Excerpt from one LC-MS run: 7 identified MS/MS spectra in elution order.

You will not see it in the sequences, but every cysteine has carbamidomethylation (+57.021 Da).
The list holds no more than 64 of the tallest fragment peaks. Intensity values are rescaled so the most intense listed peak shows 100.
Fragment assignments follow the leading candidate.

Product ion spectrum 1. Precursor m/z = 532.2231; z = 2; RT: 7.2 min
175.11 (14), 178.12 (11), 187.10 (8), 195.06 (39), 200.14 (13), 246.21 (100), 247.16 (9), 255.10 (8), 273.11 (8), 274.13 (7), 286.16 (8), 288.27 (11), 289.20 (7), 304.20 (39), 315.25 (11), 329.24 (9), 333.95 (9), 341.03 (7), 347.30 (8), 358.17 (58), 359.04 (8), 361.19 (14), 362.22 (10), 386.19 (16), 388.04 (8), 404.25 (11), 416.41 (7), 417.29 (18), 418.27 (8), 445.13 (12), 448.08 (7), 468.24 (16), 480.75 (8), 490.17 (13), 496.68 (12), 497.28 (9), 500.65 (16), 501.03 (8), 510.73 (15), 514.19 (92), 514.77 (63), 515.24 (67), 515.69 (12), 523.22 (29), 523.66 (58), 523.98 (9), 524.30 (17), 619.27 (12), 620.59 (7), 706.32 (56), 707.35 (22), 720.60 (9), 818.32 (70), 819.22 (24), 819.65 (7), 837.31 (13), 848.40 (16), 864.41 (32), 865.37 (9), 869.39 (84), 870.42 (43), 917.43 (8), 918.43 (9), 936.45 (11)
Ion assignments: 175.11 y1, 246.21 y2, 361.19 y3, 490.17 y4, 619.27 y5, 706.32 y6, 869.39 y7, 195.06 b2, 358.17 b3, 445.13 b4, 818.32 b7, 523.66 precursor-H2O^2, 359.04 b3 isotope, 707.35 y6 isotope, 819.22 b7 isotope, 870.42 y7 isotope
Best candidate: GHYSEEDAR
Estimated confidence: 99%
Error: -4.7 ppm; Species: Prymnesium parvum; Order taken from the database: G1-H2

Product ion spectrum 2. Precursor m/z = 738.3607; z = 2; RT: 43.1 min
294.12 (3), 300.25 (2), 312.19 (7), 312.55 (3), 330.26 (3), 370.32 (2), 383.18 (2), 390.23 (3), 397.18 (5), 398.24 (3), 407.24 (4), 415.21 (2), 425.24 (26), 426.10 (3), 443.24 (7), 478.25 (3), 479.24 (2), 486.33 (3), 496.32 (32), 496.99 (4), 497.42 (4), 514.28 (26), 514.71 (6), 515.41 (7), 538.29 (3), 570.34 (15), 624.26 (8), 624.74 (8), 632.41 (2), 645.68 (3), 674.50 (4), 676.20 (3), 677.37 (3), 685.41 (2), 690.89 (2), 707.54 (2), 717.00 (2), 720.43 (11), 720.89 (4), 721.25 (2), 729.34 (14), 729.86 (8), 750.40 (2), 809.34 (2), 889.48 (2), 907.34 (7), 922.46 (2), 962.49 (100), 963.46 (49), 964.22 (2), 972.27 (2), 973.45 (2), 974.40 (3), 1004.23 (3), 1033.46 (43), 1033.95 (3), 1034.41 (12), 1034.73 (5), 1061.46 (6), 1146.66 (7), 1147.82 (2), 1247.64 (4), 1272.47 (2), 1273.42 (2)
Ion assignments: 390.23 y4, 962.49 y10, 1033.46 y11, 1146.66 y12, 1247.64 y13, 330.26 b3, 514.28 b5, 312.19 b3-H2O, 425.24 b4-H2O, 496.32 b5-H2O, 415.21 a4, 486.33 a5, 729.34 precursor-H2O^2, 426.10 b4-H2O isotope, 963.46 y10 isotope, 1147.82 y12 isotope
Best candidate: EVTIAPDTSTAGEGK
Estimated confidence: 99%
Error: -5.6 ppm; Species: Prymnesium parvum; Order taken from the database: E1-V2, P6-A11, G12-K15

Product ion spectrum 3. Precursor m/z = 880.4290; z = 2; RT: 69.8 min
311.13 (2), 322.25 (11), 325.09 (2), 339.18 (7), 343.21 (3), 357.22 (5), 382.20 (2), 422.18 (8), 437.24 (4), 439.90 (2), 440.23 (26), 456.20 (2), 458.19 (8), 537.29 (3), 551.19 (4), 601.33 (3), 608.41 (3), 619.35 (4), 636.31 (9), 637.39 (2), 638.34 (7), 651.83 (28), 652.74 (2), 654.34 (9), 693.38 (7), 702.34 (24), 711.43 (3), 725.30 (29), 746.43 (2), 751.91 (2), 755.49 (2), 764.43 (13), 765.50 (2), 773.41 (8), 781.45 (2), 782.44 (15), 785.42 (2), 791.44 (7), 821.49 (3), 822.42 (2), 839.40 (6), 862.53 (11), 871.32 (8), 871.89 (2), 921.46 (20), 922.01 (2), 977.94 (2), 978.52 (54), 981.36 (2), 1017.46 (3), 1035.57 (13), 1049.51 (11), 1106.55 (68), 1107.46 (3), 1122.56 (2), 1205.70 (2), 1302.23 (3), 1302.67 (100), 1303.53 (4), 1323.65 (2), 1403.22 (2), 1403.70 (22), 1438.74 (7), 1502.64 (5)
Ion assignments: 322.25 y2, 437.24 y3, 551.19 y4, 638.34 y5, 725.30 y6, 921.46 y8, 978.52 y9, 1049.51 y10, 1106.55 y11, 1205.70 y12, 1302.67 y13, 651.83 y13^2, 1403.70 y14, 702.34 y14^2, 1502.64 y15, 357.22 b3, 458.19 b4, 654.34 b6, 711.43 b7, 782.44 b8, 839.40 b9, 1035.57 b11, 1122.56 b12, 1323.65 b14, 1438.74 b15, 339.18 b3-H2O, 440.23 b4-H2O, 537.29 b5-H2O, 636.31 b6-H2O, 693.38 b7-H2O, 764.43 b8-H2O, 821.49 b9-H2O, 1017.46 b11-H2O, 871.32 precursor-H2O^2, 1107.46 y11 isotope, 1303.53 y13 isotope
Best candidate: EQVTPVGAGPVSSNDFR
Estimated confidence: 99%
Error: -5.8 ppm; Species: Prymnesium parvum; Order taken from the database: E1-Q2, P10-V11, F16-R17

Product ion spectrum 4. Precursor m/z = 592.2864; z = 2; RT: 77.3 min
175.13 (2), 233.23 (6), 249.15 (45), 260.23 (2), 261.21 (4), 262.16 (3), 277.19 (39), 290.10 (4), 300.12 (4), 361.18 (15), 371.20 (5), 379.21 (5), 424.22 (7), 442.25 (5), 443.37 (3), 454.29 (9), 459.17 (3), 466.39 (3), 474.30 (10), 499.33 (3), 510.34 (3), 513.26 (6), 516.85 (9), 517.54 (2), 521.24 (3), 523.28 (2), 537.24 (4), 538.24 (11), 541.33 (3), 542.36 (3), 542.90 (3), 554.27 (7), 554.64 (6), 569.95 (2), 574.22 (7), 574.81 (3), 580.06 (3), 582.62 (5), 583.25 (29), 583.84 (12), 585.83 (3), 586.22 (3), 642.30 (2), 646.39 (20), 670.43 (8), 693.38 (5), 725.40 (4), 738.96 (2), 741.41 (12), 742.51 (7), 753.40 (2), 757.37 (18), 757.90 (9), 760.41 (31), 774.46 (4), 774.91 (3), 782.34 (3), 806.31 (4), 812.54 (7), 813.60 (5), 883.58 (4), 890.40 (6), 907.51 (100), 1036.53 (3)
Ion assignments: 175.13 y1, 290.10 y2, 361.18 y3, 474.30 y4, 646.39 y6, 760.41 y7, 907.51 y8, 454.29 y8^2, 277.19 b2, 424.22 b3, 538.24 b4, 890.40 y8-NH3, 521.24 b4-NH3, 693.38 b6-NH3, 806.31 b7-NH3, 249.15 a2, 510.34 a4, 583.25 precursor-H2O^2
Best candidate: YLFNGDIADR
Estimated confidence: 99%
Error: -7.3 ppm; Species: Prymnesium parvum; Order taken from the database: Y1-L2, G5-D6

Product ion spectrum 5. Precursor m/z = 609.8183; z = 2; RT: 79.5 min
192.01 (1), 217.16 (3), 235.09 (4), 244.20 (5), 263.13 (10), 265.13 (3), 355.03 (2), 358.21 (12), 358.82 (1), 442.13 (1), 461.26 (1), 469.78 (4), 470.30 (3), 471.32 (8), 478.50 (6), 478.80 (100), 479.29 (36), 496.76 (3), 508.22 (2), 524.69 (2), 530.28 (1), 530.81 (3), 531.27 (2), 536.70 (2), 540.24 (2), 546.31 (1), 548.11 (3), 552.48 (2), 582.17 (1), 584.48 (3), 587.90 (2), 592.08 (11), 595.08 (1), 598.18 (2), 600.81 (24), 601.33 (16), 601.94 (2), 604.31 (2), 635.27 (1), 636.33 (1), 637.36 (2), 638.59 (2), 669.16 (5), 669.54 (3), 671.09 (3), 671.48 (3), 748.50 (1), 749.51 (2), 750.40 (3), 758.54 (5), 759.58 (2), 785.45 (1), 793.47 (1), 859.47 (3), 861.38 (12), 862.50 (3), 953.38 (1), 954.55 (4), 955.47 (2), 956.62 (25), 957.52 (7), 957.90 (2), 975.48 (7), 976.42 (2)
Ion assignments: 244.20 y2, 358.21 y3, 471.32 y4, 584.48 y5, 671.48 y6, 758.54 y7, 859.47 y8, 956.62 y9, 478.80 y9^2, 263.13 b2, 548.11 b5, 861.38 b8, 975.48 b9, 235.09 a2, 600.81 precursor-H2O^2, 759.58 y7 isotope, 862.50 b8 isotope, 976.42 b9 isotope
Best candidate: FDPTSSLLNPK
Estimated confidence: 99%
Error: -5.9 ppm; Species: Prymnesium parvum; Order taken from the database: F1-D2, P10-K11

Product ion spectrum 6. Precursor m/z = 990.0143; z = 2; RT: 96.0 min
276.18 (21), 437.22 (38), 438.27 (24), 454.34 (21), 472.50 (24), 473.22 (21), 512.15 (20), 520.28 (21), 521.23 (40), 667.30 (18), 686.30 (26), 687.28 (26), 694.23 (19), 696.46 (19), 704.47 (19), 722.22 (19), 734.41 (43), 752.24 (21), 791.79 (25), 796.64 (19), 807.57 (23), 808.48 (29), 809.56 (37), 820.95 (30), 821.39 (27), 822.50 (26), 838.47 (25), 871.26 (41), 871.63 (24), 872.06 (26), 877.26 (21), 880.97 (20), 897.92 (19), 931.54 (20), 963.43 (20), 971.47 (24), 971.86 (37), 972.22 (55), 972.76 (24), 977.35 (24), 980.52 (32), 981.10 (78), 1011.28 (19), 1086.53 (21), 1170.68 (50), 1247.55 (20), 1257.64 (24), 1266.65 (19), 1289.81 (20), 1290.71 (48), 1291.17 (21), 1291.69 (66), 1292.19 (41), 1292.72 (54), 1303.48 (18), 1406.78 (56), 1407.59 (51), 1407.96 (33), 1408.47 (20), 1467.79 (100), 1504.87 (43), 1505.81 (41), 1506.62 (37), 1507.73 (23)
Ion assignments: 871.26 y7, 1170.68 y10, 1257.64 y11, 1467.79 y13, 734.41 y13^2, 897.92 y16^2, 512.15 b5, 809.56 b8, 980.52 b10, 704.47 b7-H2O, 963.43 b10-NH3, 981.10 precursor-H2O^2
Best candidate: LAIVDPLSGNQPLFSHDR
Estimated confidence: 90%
Error: -6.7 ppm; Species: Prymnesium parvum; Order taken from the database: L1-A2, I3-D5, P6-L7, G9-N10, P12-R18

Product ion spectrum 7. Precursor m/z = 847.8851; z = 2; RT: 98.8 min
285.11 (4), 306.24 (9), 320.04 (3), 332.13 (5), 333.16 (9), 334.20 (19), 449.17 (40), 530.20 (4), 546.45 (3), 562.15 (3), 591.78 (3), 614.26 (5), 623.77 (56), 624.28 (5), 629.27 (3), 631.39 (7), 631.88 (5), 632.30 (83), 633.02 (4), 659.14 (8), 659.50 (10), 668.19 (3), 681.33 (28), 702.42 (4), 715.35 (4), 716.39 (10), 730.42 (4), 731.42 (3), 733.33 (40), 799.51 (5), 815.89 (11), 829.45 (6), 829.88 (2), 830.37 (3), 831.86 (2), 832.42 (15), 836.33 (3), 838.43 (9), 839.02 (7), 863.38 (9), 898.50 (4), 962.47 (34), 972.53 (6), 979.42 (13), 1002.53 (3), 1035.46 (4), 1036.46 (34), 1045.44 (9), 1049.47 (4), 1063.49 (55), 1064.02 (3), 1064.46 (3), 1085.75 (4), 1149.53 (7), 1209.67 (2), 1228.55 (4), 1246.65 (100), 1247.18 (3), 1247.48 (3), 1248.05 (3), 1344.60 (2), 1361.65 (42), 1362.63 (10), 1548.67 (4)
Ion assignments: 333.16 y3, 632.30 y6, 733.33 y7, 832.42 y8, 979.42 y9, 1036.46 y10, 1149.53 y11, 1246.65 y12, 623.77 y12^2, 1361.65 y13, 681.33 y13^2, 334.20 b2, 449.17 b3, 659.50 b5, 716.39 b6, 863.38 b7, 962.47 b8, 1063.49 b9, 1362.63 b12, 1548.67 b14, 614.26 y6-H2O, 715.35 y7-H2O, 1228.55 y12-H2O, 1045.44 b9-H2O, 306.24 a2, 631.39 a5, 1035.46 a9, 839.02 precursor-H2O^2
Best candidate: FWDPLGM(ox)VTPSDGEK
Estimated confidence: 99%
Error: -6.0 ppm; Species: Prymnesium parvum; Order taken from the database: F1-W2, P10-D12, G13-E14

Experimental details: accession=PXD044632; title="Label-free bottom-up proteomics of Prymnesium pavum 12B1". Species sampled: Prymnesium parvum. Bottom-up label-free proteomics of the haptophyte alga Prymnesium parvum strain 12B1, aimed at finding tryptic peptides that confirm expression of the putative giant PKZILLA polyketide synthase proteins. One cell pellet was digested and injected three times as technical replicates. Proteins were digested with trypsin. The fragmentation method was CID, and the measurements were made on Orbitrap Fusion. Fragment tolerance: 0.5 m/z.